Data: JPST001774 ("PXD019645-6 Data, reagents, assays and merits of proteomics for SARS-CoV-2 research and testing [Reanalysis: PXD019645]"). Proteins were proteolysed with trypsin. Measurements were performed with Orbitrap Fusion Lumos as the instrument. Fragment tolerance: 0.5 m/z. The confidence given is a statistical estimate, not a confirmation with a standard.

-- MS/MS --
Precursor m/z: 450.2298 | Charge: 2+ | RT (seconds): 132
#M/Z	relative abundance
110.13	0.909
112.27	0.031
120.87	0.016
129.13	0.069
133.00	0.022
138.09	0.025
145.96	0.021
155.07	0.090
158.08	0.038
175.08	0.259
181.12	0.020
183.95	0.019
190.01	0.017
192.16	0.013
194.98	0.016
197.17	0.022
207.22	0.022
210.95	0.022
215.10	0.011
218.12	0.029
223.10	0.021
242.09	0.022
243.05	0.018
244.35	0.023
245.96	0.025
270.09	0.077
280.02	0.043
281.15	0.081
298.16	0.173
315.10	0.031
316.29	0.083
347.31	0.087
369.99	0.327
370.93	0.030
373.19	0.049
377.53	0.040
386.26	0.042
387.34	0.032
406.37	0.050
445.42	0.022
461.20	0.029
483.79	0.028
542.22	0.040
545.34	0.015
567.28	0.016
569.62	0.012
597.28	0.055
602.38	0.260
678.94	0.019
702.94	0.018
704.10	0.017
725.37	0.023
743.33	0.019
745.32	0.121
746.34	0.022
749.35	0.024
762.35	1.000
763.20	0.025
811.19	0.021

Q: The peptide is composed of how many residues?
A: The peptide is 7 residues long.

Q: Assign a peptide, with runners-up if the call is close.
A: HC[+57.0215]GELKR, probability 0.99

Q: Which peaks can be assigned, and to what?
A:
m/z 175.08: y1
m/z 602.38: y5
m/z 762.35: y6
m/z 298.16: b2
m/z 597.28: b5
m/z 725.37: b6
m/z 158.08: y1-NH3
m/z 745.32: y6-NH3
m/z 280.02: b2-H2O
m/z 281.15: b2-NH3
m/z 270.09: a2
m/z 746.34: y6-NH3 iso1
m/z 763.20: y6 iso1

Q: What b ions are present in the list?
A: b2, b5 and b6.

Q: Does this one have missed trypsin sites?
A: Yes, 1; the enzyme did not cut after K6.

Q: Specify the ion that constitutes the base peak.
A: The annotation at m/z 762.35 is y6, which stands for the last 6 residues (CGELKR), charge 1+.